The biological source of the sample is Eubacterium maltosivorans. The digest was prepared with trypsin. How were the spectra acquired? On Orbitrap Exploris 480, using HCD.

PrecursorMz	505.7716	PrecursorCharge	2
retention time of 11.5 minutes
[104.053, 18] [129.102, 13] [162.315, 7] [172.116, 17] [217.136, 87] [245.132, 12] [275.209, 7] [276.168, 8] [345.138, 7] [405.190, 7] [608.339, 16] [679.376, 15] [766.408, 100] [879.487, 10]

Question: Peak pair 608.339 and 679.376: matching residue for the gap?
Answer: The spacing comes out at 71.037. That corresponds to alanine (A), residue mass 71.037.

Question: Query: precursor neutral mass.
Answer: 1009.529 Da, obtained as 2 × (m/z − 1.00728).

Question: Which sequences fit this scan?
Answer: MISAGEFKK
Confidence in the match: 0.99

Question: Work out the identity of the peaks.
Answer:
immonium M: 104.053
y1-H2O: 129.102
a2: 217.136
b2: 245.132
y2: 275.209
internal-FK: 276.168
internal-SAGE: 345.138
y5: 608.339
y6: 679.376
y7: 766.408
y8: 879.487

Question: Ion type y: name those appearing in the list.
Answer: y2, y5, y6, y7 and y8.

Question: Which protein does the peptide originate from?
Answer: Elongation factor P (efp, A0A4P9CCF5), residues 1 to 9.